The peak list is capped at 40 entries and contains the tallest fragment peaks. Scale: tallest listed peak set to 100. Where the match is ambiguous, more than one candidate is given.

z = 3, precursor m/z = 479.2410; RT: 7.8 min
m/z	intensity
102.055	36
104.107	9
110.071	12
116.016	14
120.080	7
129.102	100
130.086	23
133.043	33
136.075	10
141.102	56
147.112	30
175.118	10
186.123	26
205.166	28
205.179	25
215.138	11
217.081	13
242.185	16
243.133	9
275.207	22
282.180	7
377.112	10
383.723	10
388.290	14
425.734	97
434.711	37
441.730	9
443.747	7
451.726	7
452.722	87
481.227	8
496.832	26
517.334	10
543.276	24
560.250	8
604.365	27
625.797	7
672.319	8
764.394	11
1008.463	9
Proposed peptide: K[Carbamidomethyl]LEDEC[Carbamidomethyl]SELKK (uncertain); alternatively [Carbamidomethyl]-KLEDEC[Carbamidomethyl]SELKK (outside chance)
The fragments leave the site open.
Precursor neutral mass: 1434.701 Da
Fragment ions (top candidate): 102.055 immonium E, 129.102 y1-H2O, 130.086 y1-NH3, 133.043 immonium C(cam), 141.102 b2-H2O++, 147.112 y1, 275.207 y2, 282.180 b2-NH3, 377.112 internal EC[Carbamidomethyl]S, 388.290 y3, 517.334 y4, 543.276 b4, 560.250 y9-H2O++, 604.365 y5, 625.797 y10++, 672.319 b5, 764.394 y6, 1008.463 y8

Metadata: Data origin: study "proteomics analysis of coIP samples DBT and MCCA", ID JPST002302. The sample analysed here came from Mus musculus. Sample details: treatment: anti-MCCA antibody pull-down. Enzyme used for proteolysis: trypsin. Fragmentation: HCD; instrument: Q Exactive.